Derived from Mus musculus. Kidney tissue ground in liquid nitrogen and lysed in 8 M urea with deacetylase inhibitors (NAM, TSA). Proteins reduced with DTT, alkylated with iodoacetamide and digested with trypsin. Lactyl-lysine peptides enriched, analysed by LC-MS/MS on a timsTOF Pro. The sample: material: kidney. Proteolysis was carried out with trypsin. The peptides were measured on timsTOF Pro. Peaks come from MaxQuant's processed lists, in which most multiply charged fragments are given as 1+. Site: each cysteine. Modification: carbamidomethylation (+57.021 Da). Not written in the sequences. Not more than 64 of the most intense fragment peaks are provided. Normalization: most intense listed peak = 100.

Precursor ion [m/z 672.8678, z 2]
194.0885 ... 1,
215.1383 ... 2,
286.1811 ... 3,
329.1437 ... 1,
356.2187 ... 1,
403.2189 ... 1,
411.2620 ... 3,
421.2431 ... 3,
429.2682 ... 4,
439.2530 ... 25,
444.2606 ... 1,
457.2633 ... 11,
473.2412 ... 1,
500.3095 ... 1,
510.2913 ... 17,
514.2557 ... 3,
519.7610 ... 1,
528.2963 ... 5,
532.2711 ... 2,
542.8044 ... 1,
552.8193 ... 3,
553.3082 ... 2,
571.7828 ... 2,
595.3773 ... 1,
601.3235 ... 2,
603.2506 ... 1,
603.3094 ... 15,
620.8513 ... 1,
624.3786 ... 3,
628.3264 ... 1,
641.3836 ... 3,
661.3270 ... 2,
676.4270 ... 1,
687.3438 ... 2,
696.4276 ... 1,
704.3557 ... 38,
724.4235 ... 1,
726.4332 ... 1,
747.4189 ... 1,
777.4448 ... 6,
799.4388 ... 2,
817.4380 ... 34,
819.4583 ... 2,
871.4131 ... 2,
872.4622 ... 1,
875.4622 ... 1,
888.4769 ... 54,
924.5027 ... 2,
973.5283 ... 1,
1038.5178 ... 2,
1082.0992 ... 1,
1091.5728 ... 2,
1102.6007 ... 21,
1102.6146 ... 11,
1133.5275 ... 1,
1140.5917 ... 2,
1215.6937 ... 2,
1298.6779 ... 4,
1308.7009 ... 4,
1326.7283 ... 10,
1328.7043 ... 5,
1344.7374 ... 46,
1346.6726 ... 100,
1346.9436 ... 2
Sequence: EIK(+86.04)ALTAEIDR - 0.90
Modified residues: hydroxyisobutyrylation on K3 | Chemical formula: C58H101N15O21 | Intensity explained: 57% | Cleavages seen: 7 of 10 | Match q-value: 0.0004 | Neutral mass: 1343.721 Da
Peak assignments: 888.4769 [y8+], 1344.7374 [prec+], 704.3557 [y6+], 817.4380 [y7+], 439.2530 [b3-H2O+], 510.2913 [b4-H2O+], 603.3094 [y5+], 1102.6146 [y9+], 457.2633 [b3+], 528.2963 [b4+], 429.2682 [a3+], 641.3836 [b5+], 514.2557 [y4-H2O+], 924.5027 [b8-H2O+], 532.2711 [y4+], 1215.6937 [y10+], 799.4388 [y7-H2O+], 215.1383 [a2+], 500.3095 [a4+], 542.8044 [y9-H2O++], 724.4235 [b6-H2O+]